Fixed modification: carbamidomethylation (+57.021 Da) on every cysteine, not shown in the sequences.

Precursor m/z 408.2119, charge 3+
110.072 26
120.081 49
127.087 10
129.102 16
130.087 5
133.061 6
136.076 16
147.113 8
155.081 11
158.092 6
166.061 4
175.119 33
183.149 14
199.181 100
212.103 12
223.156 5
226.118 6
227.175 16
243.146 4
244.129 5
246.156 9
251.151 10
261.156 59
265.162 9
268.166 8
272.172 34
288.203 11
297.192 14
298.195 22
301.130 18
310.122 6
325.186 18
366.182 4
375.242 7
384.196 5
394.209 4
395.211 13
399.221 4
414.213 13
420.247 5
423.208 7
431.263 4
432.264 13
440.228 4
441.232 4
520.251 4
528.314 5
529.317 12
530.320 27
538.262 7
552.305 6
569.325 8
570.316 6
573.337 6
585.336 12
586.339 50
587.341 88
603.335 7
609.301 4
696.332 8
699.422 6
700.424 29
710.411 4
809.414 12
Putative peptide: IYHLSAEYAR, probable
Mods: none; Molecular formula: C56H83N15O16; Explained intensity: 14%; Measured neutral mass: 1221.614 Da; Order taken from the database: I1-H3, E7-Y8
Peaks accounted for: 110.072: imm H | 136.076: imm Y | 158.092: y1-NH3 | 175.119: y1 | 246.156: y2 | 414.213: b3 | 520.251: y4-H2O | 538.262: y4 | 609.301: y5 | 696.332: y6 | 809.414: y7

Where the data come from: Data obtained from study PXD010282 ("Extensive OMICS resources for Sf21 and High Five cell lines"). Species in the dataset: Spodoptera frugiperda and Trichoplusia ni. The sample: strain: Sf21; material: cells; extract: tryptic peptides, high pH reversed-phase prefractionated; method: MaxQuant Andromeda peak list, HCD FTMS. The protein sample was treated with trypsin for digestion. Multiply charged fragments may be listed at their singly charged m/z, since the data were charge-deconvoluted.